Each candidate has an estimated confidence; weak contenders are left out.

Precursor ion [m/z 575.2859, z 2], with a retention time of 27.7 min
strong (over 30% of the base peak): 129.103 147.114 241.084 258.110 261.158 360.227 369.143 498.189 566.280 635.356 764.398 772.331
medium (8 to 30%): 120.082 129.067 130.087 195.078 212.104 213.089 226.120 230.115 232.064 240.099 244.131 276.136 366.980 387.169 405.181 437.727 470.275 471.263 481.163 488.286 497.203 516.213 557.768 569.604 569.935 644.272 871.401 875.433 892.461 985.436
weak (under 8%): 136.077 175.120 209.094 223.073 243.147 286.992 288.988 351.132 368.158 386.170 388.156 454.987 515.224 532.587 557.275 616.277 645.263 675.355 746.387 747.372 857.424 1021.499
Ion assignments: 120.08 imm F | 129.10 y1-H2O | 130.09 y1-NH3 | 147.11 y1 | 230.12 a2 | 240.10 b2-H2O | 241.08 b2-NH3 | 243.15 y2-H2O | 244.13 y2-NH3 | 258.11 b2 | 261.16 y2 | 276.14 int(FQ) | 360.23 y3 | 368.16 b3-H2O | 369.14 b3-NH3 | 386.17 b3 | 387.17 int(QEF-H2O) | 405.18 int(QEF) | 437.73 y7-H2O++ | 470.28 y4-H2O | 471.26 y4-NH3 | 488.29 y4 | 497.20 b4-H2O | 498.19 b4-NH3 | 566.28 parent-H2O++ | 635.36 y5 | 644.27 b5-H2O | 746.39 y6-H2O | 747.37 y6-NH3 | 764.40 y6 | 772.33 b6-H2O | 871.40 b7-H2O | 875.43 y7-NH3 | 892.46 y7 | 985.44 b8-H2O | 1021.50 y8
Ranking:
1. QEQEFQVNK (almost certain, 99%)
Modified residues: none
Chemical formula: C49H76N14O18
Calculated mass: 1148.5462 Da
Precursor error: +9.6 ppm
Intensity explained: 78%
Cleavages seen: 8 of 8
Protein match: Coiled-coil domain-containing protein 6 (CCDC6, Q16204)
Taxon: Homo sapiens
Order taken from the database: none

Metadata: Organism of origin: Homo sapiens. Dissociation method: HCD.